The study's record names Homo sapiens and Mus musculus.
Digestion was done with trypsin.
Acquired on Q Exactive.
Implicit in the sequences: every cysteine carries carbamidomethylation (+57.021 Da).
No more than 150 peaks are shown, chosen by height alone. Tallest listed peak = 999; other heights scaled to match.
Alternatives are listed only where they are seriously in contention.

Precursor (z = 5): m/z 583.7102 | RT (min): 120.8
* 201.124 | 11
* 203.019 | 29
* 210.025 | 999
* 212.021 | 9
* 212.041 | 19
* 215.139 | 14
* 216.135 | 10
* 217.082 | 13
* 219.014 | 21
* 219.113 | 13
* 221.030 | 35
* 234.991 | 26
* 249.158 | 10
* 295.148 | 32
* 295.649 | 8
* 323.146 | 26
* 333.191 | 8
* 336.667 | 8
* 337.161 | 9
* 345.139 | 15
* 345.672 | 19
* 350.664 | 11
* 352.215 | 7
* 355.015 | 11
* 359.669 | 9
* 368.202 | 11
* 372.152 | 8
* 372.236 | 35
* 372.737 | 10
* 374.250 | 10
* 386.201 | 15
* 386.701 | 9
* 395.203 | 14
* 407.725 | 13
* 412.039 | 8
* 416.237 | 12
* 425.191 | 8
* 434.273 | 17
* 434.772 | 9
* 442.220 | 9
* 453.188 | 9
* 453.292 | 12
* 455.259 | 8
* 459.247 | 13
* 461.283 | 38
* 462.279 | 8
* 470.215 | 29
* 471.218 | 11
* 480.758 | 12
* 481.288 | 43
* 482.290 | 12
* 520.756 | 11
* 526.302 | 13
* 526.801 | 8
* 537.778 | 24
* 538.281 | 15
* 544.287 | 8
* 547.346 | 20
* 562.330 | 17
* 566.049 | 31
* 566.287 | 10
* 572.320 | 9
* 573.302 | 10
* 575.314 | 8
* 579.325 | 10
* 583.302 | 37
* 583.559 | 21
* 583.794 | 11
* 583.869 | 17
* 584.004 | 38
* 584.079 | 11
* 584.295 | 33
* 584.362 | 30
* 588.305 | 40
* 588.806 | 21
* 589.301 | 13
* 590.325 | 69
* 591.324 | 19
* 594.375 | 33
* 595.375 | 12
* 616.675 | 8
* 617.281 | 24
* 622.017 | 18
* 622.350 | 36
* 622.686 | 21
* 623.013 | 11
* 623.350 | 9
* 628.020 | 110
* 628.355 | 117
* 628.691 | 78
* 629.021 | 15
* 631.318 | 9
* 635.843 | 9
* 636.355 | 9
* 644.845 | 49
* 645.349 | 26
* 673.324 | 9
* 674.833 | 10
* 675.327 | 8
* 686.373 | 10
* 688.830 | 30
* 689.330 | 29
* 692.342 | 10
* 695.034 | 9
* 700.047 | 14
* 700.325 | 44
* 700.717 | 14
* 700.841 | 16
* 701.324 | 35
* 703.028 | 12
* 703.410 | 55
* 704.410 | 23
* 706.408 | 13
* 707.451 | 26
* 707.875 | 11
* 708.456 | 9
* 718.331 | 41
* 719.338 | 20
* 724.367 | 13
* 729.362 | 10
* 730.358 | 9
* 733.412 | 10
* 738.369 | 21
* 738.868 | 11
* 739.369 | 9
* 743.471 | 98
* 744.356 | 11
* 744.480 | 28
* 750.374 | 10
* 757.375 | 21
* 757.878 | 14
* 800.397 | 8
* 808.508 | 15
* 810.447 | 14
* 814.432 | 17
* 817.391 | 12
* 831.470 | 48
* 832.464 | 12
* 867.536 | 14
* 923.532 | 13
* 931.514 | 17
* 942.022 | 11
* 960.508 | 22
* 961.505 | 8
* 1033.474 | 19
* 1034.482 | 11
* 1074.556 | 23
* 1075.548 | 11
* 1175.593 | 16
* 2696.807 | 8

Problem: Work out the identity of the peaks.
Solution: 374.250: y(3) +ARK | 461.283: y(4) +S | 590.325: y(5) +E | 703.410: y(6) +L | 831.470: y(7) +Q | 416.237: y(7)++ | 960.508: y(8) +E | 480.758: y(8)++ | 1074.556: y(9) +N | 537.778: y(9)++ | 1175.593: y(10) +T | 588.305: y(10)++ | 644.845: y(11)++ +L | 628.020: y(16)+++ | 700.047: y(18)+++ +TD | 323.146: b(3) +ANH | 470.215: b(4) +F | 617.281: b(5) +F | 718.331: b(6) +T | 359.669: b(6)++ | 817.391: b(7) +V | 1033.474: b(9) +TD | 700.841: b(12)++ +PRN | 757.375: b(13)++ +I | 572.320: y(5)-H2O | 573.302: y(5)-NH3 | 814.432: y(7)-NH3 | 407.725: y(7)-NH3++ | 635.843: y(11)-H2O++ | 453.188: b(4)-NH3 | 700.325: b(6)-H2O | 350.664: b(6)-H2O++ | 295.148: a(3) | 442.220: a(4) | 345.139: internal TNE | 368.202: internal PRN | 372.152: internal NEQ | 481.288: internal PRNI | 594.375: internal PRNIL | 707.451: internal PRNILL | 471.218: b(4) 13C | 482.290: internal PRNI 13C | 538.281: y(9)++ 13C | 588.806: y(10)++ 13C | 591.324: y(5) 13C | 595.375: internal PRNIL 13C | 628.355: y(16)+++ 13C | 628.691: y(16)+++ 13C2 | 629.021: y(16)+++ 13C3 | 645.349: y(11)++ 13C | 701.324: b(6)-H2O 13C | 704.410: y(6) 13C | 708.456: internal PRNILL 13C | 719.338: b(6) 13C | 757.878: b(13)++ 13C | 961.505: y(8) 13C | 1034.482: b(9) 13C

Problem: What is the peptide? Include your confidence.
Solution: ANHFFTVTDPRNILLTNEQLESARK [99%]